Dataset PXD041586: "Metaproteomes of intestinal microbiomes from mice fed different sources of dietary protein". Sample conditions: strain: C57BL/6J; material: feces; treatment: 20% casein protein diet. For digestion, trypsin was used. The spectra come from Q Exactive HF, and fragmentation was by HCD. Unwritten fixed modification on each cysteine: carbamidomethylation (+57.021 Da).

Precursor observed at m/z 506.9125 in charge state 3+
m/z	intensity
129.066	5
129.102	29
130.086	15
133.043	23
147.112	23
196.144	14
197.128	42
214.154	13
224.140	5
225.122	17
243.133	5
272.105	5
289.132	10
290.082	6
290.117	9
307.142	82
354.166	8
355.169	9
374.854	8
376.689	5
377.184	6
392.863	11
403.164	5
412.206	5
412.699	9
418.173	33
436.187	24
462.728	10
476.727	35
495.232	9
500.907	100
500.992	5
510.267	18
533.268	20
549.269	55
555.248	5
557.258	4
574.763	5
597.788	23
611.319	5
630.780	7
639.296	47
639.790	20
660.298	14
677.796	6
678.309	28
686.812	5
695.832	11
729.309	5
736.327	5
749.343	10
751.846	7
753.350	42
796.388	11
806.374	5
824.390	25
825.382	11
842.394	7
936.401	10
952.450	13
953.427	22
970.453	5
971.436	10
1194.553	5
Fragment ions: 129.102 [y1-H2O]; 130.086 [y1-NH3]; 133.043 [imm C(cam)]; 147.112 [y1]; 214.154 [a2]; 224.140 [b2-H2O]; 225.122 [b2-NH3]; 243.133 [internal-LE]; 289.132 [y2-H2O]; 290.082 [internal-EC]; 290.117 [y2-NH3]; 307.142 [y2]; 354.166 [b3-NH3]; 376.689 [b6-H2O^2]; 377.184 [b6-NH3^2]; 403.164 [internal-LEC]; 412.206 [b7-H2O^2]; 412.699 [b7-NH3^2]; 418.173 [y3-H2O]; 436.187 [y3]; 476.727 [b8-H2O^2]; 500.907 [precursor-H2O^3]; 510.267 [b4-NH3]; 533.268 [b9-H2O^2]; 549.269 [y4]; 574.763 [y9^2]; 597.788 [b10-H2O^2]; 630.780 [y10-NH3^2]; 639.296 [y10^2]; 660.298 [y5-H2O]; 677.796 [b11-H2O^2]; 678.309 [y5]; 686.812 [b11^2]; 695.832 [y11^2]; 749.343 [y6]; 753.350 [b6-NH3]; 824.390 [b7-NH3]; 952.450 [b8-H2O]; 953.427 [b8-NH3]; 970.453 [b8]; 1194.553 [b10-H2O]
First choice: QLERENAELECK, probability 99%
Molecular formula: C61H103N19O24S; Monoisotopic mass: 1517.7144 Da; Precursor mass error: +0.8 ppm; Bonds covered: 9 of 11; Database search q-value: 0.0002; Neutral mass: 1517.716 Da; Order not shown by the fragments: R4-N6